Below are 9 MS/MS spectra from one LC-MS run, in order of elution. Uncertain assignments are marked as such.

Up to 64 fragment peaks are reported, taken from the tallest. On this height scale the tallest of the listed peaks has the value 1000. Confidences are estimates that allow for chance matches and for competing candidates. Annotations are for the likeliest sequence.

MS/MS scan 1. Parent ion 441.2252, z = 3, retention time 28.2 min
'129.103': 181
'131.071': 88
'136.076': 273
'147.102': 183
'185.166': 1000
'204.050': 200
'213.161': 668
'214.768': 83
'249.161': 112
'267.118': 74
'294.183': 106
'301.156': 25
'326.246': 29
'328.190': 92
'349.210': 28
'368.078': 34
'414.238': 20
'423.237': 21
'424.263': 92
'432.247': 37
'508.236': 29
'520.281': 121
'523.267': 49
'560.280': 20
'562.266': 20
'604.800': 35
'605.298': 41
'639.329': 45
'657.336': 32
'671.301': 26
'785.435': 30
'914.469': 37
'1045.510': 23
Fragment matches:
- y2 +FK, 294.183
- y4 +PE, 520.281
- y5 +H, 657.336
- y6 +K, 785.435
- y7 +E, 914.469
- y8 +M, 1045.510
- y8^2, 523.267
- y9^2 +Y, 604.800
- y1-H2O, 129.103
- y5-H2O, 639.329
- a2, 249.161
- imm Y, 136.076
- y9^2 13C, 605.298
Top candidate: IYMEKHPEFK
ID confidence: confident
Mass error: +0.1 ppm | Matched intensity: 28% | Cleavages seen: 7 of 9 | Taxon: Plasmodium falciparum

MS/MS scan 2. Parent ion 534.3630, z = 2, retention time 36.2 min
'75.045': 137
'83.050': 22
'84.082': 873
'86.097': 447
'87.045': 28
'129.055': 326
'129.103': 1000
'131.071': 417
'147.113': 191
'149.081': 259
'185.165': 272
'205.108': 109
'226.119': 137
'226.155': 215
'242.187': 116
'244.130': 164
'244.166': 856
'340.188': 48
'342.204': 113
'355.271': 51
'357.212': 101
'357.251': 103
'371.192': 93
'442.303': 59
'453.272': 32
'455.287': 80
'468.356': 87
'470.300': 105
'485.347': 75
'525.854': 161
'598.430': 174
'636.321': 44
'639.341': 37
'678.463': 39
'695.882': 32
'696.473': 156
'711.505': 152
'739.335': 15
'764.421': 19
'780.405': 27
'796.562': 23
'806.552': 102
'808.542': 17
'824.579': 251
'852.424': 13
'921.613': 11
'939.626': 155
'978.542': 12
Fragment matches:
- y1 +K, 147.113
- y5, 598.430
- y6 +L, 711.505
- b2 +DK, 244.130
- b3 +L, 357.212
- b4 +L, 470.300
- b7 +KPL, 808.542
- b8 +I, 921.613
- y1-H2O, 129.103
- y2-H2O, 242.187
- y3-H2O, 355.271
- b2-H2O, 226.119
- b3-NH3, 340.188
- b4-NH3, 453.272
- a4, 442.303
- precursor-NH3^2, 525.854
- imm K-NH3, 84.082
- imm L/I, 86.097
Top candidate: DKLLKPLIK
ID confidence: leaning
Next best: DKLKLPLIK (doubtful)
The peaks leave doubt about the order of one residue pair.

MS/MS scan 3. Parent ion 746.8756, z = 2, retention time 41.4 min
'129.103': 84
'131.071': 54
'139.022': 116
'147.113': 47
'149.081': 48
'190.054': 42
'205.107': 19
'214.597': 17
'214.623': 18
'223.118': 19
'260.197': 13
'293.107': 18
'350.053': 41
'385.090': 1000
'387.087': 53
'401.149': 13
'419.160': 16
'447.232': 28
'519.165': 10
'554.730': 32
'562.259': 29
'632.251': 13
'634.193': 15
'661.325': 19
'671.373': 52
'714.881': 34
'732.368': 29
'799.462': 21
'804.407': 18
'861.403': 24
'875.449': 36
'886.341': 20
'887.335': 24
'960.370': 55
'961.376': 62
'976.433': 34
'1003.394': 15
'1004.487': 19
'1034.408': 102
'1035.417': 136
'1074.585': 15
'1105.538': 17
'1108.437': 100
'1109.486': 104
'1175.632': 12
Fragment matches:
- y1 +K, 147.113
- y2 +L, 260.197
- y6, 671.373
- y7 +K, 799.462
- y9 +FQ, 1074.585
- y10 +T, 1175.632
- b1 +(+42.01)-M(+15.99), 190.054
- b3 +QT, 419.160
- y1-H2O, 129.103
- b3-H2O, 401.149
- precursor-CH4SO^2, 714.881
Top candidate: (+42.01)-M(+15.99)QTFQKPENALK
ID confidence: fairly confident
Mass error: -1.7 ppm | Matched intensity: 13% | Cleavages seen: 7 of 11 | Taxon: Plasmodium falciparum

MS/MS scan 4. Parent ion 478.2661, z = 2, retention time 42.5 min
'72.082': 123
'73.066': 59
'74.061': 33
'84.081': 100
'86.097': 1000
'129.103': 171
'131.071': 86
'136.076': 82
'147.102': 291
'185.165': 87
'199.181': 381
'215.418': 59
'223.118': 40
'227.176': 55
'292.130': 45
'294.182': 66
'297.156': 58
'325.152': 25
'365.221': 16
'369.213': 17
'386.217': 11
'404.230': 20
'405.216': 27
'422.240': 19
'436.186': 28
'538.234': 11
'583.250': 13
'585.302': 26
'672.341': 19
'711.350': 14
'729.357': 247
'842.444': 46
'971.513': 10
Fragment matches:
- y2 +FK, 294.182
- y3 +Q, 422.240
- y4 +Y, 585.302
- y5 +S, 672.341
- y6 +G, 729.357
- y7 +I, 842.444
- b2 +II, 227.176
- y1-H2O, 129.103
- y3-H2O, 404.230
- y3-NH3, 405.216
- y6-H2O, 711.350
- a2, 199.181
- int YQ, 292.130
- int GSYQ, 436.186
- imm K-NH3, 84.081
- imm L/I, 86.097
- imm Y, 136.076
Top candidate: IIGSYQFK
ID confidence: confident
Mass error: +0.2 ppm | Matched intensity: 71% | Cleavages seen: 6 of 7 | Taxon: Plasmodium falciparum

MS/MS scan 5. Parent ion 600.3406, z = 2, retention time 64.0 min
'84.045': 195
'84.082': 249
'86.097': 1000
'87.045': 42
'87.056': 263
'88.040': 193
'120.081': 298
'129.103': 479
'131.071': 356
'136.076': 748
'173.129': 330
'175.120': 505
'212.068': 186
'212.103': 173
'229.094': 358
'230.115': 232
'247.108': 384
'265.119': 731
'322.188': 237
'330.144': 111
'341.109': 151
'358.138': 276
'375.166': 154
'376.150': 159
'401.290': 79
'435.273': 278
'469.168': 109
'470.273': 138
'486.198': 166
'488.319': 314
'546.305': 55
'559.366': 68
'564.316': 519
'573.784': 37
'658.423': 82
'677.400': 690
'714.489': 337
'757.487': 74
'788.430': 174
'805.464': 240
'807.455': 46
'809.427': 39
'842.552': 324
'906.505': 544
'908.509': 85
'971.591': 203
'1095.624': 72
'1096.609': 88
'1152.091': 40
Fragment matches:
- y1 +R, 175.120
- y3 +LI, 401.290
- y4 +S, 488.319
- y6 +IL, 714.489
- y7 +Q, 842.552
- y8 +E, 971.591
- b2 +NN, 229.094
- b3 +E, 358.138
- b4 +Q, 486.198
- b2-NH3, 212.068
- b3-NH3, 341.109
- b4-NH3, 469.168
- a1, 87.056
- a3, 330.144
- imm E-H2O, 84.045
- imm L/I, 86.097
Top candidate: NNEQILSLIR
ID confidence: confident
Mass error: -0.3 ppm | Matched intensity: 36% | Cleavages seen: 6 of 9 | Taxon: Plasmodium falciparum
Likely co-fragmented peptide: EYTQLEIFR/2 at m/z 599.81, with y2 322.188, y3 435.273, y4 564.316, y5 677.400, y6 805.464, y7 906.505

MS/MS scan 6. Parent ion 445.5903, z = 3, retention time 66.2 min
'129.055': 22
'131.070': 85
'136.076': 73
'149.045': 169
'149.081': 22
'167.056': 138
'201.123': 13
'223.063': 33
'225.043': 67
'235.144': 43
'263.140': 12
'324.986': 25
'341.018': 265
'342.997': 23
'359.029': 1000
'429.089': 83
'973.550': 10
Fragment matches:
- y8, 973.550
- b2 +YV, 263.140
- a2, 235.144
- imm Y, 136.076
Top candidate: YVVDLEDIIKK
ID confidence: tentative

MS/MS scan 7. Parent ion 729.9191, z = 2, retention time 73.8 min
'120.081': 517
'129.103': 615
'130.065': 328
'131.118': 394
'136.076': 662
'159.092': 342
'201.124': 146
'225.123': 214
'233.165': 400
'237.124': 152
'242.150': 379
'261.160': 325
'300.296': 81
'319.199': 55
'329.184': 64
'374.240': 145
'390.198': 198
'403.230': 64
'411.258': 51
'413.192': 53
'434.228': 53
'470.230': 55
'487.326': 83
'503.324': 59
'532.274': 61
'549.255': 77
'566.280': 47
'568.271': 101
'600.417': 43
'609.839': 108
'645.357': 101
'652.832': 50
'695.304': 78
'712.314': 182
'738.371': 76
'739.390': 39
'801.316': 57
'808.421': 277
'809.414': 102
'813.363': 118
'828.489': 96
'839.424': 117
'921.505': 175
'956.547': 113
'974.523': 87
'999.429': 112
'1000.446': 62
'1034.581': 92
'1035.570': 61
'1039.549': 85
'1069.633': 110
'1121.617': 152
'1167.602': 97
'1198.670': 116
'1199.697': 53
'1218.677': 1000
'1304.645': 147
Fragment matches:
- y3 +NIK, 374.240
- y4 +I, 487.326
- y5 +I, 600.417
- y7 +NN, 828.489
- y8 +Q, 956.547
- y9 +I, 1069.633
- y10 +E, 1198.670
- b2 +IF, 261.160
- b3 +E, 390.198
- y1-H2O, 129.103
- a2, 233.165
- imm F, 120.081
Top candidate: IFEIQNNIINIK
ID confidence: confident
Mass error: -0.4 ppm | Matched intensity: 29% | Cleavages seen: 7 of 11 | Taxon: Plasmodium falciparum

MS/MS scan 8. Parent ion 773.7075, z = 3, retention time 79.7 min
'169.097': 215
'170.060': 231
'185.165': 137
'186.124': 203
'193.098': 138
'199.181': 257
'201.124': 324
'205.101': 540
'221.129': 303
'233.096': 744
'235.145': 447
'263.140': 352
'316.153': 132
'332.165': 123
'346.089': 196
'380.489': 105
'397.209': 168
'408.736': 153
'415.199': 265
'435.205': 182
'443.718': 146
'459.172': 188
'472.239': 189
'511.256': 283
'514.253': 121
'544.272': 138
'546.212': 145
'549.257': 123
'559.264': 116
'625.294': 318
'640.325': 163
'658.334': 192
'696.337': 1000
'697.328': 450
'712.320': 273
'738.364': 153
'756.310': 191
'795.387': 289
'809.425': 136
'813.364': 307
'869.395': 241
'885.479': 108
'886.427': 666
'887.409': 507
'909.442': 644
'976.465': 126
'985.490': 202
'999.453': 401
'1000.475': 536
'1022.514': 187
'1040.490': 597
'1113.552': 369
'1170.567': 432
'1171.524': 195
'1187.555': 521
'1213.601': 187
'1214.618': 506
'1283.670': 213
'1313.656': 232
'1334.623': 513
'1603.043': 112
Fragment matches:
- y3 +YSK, 397.209
- y4 +N, 511.256
- y5 +N, 625.294
- y6 +A, 696.337
- y7 +V, 795.387
- y8 +N, 909.442
- y9 +M, 1040.490
- y10 +F, 1187.555
- y11 +F, 1334.623
- b4, 472.239
- b5 +S, 559.264
- b6 +V, 658.334
- b8 +NN, 886.427
- b8^2, 443.718
- b9 +V, 985.490
- b11^2 +FF, 640.325
- b8-NH3, 869.395
- b8-NH3^2, 435.205
- b12-NH3^2, 697.328
Top candidate: DDKISVNNVFFMNVANNYSK
ID confidence: confident
Mass error: +0.2 ppm | Matched intensity: 39% | Cleavages seen: 13 of 19

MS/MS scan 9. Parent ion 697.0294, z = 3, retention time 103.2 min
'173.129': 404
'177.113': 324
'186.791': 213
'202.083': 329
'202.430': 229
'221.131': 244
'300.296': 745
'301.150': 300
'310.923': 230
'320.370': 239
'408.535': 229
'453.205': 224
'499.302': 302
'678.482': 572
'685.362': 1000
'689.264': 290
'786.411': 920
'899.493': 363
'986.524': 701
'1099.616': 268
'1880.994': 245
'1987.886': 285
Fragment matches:
- y4, 499.302
- y6 +GE, 685.362
- y7 +T, 786.411
- y8 +L, 899.493
- y9 +S, 986.524
- y10 +L, 1099.616
- b2 +NS, 202.083
- b3 +V, 301.150
Top candidate: NSVFGDAWLLSLTGENPLR
ID confidence: fairly confident
Mass error: +1.1 ppm | Matched intensity: 48% | Cleavages seen: 8 of 18 | Taxon: Plasmodium falciparum

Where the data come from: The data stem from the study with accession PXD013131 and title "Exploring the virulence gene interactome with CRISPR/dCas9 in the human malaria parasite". The biological material was derived from Plasmodium falciparum 3D7. Experimental condition: strain: 3D7. enzyme=trypsin. Spectra were acquired by HCD fragmentation; the instrument was Q Exactive HF-X.